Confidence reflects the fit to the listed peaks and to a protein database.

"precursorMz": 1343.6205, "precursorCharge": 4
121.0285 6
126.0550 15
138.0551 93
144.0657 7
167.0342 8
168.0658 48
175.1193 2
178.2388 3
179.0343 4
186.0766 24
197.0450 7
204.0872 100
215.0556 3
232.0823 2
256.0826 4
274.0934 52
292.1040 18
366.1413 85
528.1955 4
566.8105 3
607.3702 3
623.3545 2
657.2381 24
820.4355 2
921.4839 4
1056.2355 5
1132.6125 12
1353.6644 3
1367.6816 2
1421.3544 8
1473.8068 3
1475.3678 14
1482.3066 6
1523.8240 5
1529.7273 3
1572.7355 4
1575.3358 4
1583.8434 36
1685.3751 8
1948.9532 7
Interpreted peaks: y1 +R 175.1193, y7 820.4355, y8 +T 921.4839, b5 607.3702, b10 1132.6125, b10++ 566.8105, b11++ +L 623.3545, oxonium HexNAc fragment 138.0551, oxonium HexNAc fragment 144.0657, oxonium HexNAc-2H2O 168.0658, oxonium HexNAc-H2O 186.0766, oxonium HexNAc 204.0872, oxonium NeuAc-H2O 274.0934, oxonium NeuAc 292.1040, oxonium HexHexNAc 366.1413, oxonium Hex2HexNAc 528.1955, oxonium HexHexNAcNeuAc 657.2381, Y1+++ 1056.2355, Y0++ 1482.3066, Y1++ 1583.8434, Y2++ 1685.3751
Assignment: LSLHRPALEDLLLGSEAN[+2407.8518]LTC[+57.0215]TLTGLR - probable
Elemental formula: C220H368N44O107S
Error: +1.9 ppm
Intensity explained: 84%
Bonds covered: 6 of 26

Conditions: Origin (species): Homo sapiens. Sample conditions: material: blood plasma, purified IgG; clinical group: prostate carcinoma; extract: HILIC N-glycopeptide enrichment. Digestion of the proteins employed trypsin. Acquisition: HCD on Orbitrap Fusion Lumos.